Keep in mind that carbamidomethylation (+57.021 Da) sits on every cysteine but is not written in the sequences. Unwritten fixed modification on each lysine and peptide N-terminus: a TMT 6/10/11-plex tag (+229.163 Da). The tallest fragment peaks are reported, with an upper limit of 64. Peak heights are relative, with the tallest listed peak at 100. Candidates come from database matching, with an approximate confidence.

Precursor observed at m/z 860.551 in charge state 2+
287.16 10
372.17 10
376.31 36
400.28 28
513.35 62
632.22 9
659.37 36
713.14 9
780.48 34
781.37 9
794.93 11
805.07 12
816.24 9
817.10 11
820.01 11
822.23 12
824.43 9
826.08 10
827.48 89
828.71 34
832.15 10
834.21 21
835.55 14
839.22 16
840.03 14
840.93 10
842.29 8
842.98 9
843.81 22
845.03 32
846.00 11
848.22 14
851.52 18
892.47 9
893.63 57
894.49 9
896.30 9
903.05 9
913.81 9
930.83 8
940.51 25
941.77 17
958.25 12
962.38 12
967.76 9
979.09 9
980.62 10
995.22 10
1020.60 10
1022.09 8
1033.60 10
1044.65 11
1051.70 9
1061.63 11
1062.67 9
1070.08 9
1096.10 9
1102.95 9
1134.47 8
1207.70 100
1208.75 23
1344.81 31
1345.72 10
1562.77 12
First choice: GLLPGLLPAPADK, confident
Modified residues: only the fixed ones
Bonds covered: 7 of 12
Organism: Homo sapiens
Peak labels: 376.31 y1 | 659.37 y4 | 827.48 y6 | 940.51 y7 | 1207.70 y10 | 287.16 b1 | 400.28 b2 | 513.35 b3 | 780.48 b6 | 893.63 b7 | 1061.63 b9 | 1344.81 b12 | 851.52 precursor-H2O^2 | 781.37 b6 isotope | 894.49 b7 isotope | 1208.75 y10 isotope | 1345.72 b12 isotope

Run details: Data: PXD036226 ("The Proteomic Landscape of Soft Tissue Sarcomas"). In terms of species, the sample is from Homo sapiens. The sample was digested using trypsin. Mass spectrometer: Orbitrap Fusion Lumos. Fragmentation method: CID. Fragments were measured at unit resolution, so match them within 0.5 m/z.